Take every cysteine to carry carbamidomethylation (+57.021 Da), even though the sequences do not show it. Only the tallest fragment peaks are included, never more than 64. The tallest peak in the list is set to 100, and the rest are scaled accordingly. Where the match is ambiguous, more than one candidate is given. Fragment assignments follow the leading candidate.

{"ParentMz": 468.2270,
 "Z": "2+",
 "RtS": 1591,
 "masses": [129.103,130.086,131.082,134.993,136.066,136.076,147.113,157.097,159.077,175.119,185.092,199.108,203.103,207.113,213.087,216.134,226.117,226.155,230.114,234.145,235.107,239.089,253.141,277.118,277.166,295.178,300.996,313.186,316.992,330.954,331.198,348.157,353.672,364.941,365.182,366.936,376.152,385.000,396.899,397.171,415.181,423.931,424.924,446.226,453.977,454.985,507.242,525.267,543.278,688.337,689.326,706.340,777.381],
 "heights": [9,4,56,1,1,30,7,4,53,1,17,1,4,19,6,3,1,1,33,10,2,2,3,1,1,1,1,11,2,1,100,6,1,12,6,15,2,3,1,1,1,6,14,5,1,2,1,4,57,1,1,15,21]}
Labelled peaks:
147.113: y1
234.145: y2
331.198: y3
446.226: y4
543.278: y5
706.340: y6
353.672: y6^2+
777.381: y7
159.077: b2
230.114: b3
129.103: y1-H2O
130.086: y1-NH3
216.134: y2-H2O
313.186: y3-H2O
525.267: y5-H2O
688.337: y6-H2O
131.082: a2
157.097: internal PS-CO
185.092: internal PS
207.113: internal AY-CO
213.087: internal PD
235.107: internal AY
376.152: internal YPD
397.171: internal PDPS
136.076: Y immonium
Top candidate: SAAYPDPSK (0.99)
PTMs: none; Formula: C41H62N10O15; Precursor error: -0.2 ppm; Matched intensity: 83%; Order not fixed by the main ion series: S1-A2

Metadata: Sample from Homo sapiens. Tandem mass spectra were obtained by HCD.